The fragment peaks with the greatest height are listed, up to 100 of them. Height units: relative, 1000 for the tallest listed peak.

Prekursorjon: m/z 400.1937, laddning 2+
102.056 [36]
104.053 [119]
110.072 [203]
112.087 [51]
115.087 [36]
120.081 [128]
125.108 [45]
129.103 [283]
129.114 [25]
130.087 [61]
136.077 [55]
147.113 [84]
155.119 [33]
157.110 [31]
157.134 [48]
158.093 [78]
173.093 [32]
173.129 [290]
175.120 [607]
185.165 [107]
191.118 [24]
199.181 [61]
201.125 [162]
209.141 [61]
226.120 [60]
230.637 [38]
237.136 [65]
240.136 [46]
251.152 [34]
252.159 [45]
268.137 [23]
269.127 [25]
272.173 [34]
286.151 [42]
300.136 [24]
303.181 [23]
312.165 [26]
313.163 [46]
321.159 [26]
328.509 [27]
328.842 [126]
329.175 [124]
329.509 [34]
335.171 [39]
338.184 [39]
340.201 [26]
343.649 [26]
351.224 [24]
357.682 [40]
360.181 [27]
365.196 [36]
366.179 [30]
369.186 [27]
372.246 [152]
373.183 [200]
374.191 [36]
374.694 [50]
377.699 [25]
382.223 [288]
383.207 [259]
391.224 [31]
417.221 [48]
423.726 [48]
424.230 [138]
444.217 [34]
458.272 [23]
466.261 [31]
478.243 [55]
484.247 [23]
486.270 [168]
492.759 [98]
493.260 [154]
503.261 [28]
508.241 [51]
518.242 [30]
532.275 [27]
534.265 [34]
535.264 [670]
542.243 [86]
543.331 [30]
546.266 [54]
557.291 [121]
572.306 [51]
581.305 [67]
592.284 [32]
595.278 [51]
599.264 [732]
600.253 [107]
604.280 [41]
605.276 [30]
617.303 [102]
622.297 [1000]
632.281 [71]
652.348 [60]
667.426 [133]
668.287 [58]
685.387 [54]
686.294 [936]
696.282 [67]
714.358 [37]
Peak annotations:
175.120,y1
338.184,y2
542.243,y4
599.264,y5
300.136,y5 2+
686.294,y6
343.649,y6 2+
201.125,b2
157.110,y1-H2O
158.093,y1-NH3
321.159,y2-NH3
478.243,y4-CH4SO
535.264,y5-CH4SO
268.137,y5-CH4SO 2+
622.297,y6-CH4SO
668.287,y6-H2O
240.136,b3-H2O
173.129,a2
104.053,imm(M)
112.087,imm(R-NH3)
129.114,imm(R)
136.077,imm(Y)
Leading candidate: LSGGM[Oxidation]YR
Assignment confidence: 0.98
Modified residues: oxidation on M5; Formula: C33H54N10O11S; Share of listed intensity explained: 49%; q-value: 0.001; Protein match: Periplasmic [NiFe] hydrogenase large subunit (hysA, Q72AS3); Species: Nitratidesulfovibrio vulgaris; Measured neutral mass: 798.373 Da
Probable second peptide in the scan: RTDLPAENQR, 3+, precursor 400.54. Ions: y2 303.181, b3 373.183, y3 417.221, b4 486.270, y4 546.266, y5 617.303, y6 714.358

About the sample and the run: Species listed for the study: Nitratidesulfovibrio vulgaris str. Hildenborough and Methanococcus maripaludis S2. The sample: material: whole cells; medium: CCMA medium, anaerobic, 37 °C; time: stationary phase. Protease: trypsin. Instrument = Orbitrap Exploris 480; fragmentation = HCD.